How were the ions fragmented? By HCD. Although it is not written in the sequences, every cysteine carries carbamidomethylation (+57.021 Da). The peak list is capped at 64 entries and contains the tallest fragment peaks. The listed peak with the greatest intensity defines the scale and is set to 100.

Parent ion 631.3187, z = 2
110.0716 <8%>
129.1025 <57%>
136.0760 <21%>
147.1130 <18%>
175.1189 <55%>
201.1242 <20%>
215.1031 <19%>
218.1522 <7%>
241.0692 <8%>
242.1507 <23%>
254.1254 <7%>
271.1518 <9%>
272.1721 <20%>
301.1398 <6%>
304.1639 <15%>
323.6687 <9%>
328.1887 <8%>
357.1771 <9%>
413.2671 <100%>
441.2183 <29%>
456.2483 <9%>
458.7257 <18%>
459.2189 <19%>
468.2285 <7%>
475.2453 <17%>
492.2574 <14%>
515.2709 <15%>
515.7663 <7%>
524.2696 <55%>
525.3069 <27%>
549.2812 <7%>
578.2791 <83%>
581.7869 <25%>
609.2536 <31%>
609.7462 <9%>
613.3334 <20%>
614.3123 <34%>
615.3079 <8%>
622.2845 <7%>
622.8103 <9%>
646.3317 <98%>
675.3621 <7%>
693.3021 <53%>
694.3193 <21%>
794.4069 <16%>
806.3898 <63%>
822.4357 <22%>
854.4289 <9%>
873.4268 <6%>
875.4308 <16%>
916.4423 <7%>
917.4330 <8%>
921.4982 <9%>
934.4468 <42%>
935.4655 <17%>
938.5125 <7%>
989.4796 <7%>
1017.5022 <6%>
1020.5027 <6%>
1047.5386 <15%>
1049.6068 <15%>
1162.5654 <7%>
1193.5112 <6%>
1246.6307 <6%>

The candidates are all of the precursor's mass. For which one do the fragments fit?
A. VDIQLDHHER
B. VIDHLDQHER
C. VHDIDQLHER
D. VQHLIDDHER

A, VDIQLDHHER.

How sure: 99%
Fragment matches:
- H immonium, 110.07
- y1, 175.12
- b2, 215.10
- int(IQ), 242.15
- y2, 304.16
- b3, 328.19
- int(DIQ), 357.18
- y3, 441.22
- b4, 456.25
- y7-H2O++, 458.73
- y7-NH3++, 459.22
- y8-H2O++, 515.27
- y8-NH3++, 515.77
- y8++, 524.27
- y4, 578.28
- y9++, 581.79
- prec-NH3++, 622.81
- y5, 693.30
- y6, 806.39
- y7-H2O, 916.44
- y7-NH3, 917.43
- y7, 934.45
- y8, 1047.54
- y9, 1162.57